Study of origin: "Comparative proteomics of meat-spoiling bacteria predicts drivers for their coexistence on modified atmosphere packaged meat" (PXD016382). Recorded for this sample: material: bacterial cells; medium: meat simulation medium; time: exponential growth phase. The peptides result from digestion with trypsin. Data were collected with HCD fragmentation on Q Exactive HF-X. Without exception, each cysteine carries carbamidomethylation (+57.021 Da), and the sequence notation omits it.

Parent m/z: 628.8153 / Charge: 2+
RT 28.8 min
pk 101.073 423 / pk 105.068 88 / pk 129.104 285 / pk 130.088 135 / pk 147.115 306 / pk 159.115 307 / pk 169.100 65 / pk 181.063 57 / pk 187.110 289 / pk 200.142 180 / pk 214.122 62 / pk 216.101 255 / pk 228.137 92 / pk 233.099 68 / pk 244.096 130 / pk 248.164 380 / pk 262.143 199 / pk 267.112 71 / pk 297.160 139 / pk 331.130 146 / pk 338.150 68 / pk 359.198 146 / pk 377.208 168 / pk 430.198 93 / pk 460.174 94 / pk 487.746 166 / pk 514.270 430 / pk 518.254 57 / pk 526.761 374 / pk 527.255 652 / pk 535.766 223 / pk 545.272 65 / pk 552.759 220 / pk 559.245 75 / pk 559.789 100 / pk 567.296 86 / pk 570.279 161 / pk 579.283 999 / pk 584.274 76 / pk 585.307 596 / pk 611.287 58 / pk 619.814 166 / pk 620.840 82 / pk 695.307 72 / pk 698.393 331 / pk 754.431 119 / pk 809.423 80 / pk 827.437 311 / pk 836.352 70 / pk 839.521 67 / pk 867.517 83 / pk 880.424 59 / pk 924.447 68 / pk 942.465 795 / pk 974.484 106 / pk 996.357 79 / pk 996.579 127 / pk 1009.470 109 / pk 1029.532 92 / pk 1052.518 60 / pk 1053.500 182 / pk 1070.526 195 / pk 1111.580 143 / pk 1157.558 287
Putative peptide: VSQDEIAHETK
Confidence in the match: 99%
Explained intensity: 79%; Bonds covered: 10 of 10; From protein: Elongation factor Ts (tsf, A0AAW9JZS4); Position in protein: 197-207
Ion assignments: 579.283 -> y10(2+), 942.465 -> y8, 527.255 -> y9-17(2+), 585.307 -> y5, 514.270 -> y4, 101.073 -> Imm-Q, 248.164 -> y2, 526.761 -> y9-18(2+), 698.393 -> y6, 827.437 -> y7, 159.115 -> a2, 147.115 -> y1, 187.110 -> b2, 1157.558 -> y10, 129.104 -> y1-18, 216.101 -> internal SQ, 535.766 -> y9(2+), 1070.526 -> y9, 1053.500 -> y9-17, 377.208 -> y3, 619.814 -> parent-18(2+), 570.279 -> y10-18(2+), 331.130 -> internal SQD, 359.198 -> y3-18, 297.160 -> b3-18, 130.088 -> y1-17, 244.096 -> internal QD, 1009.470 -> b9, 460.174 -> internal SQDE, 430.198 -> b4, 567.296 -> y5-18, 809.423 -> y7-18, 559.245 -> b5, 267.112 -> internal HE, 338.150 -> internal AHE, 924.447 -> y8-18, 169.100 -> b2-18, 1052.518 -> y9-18, 880.424 -> b8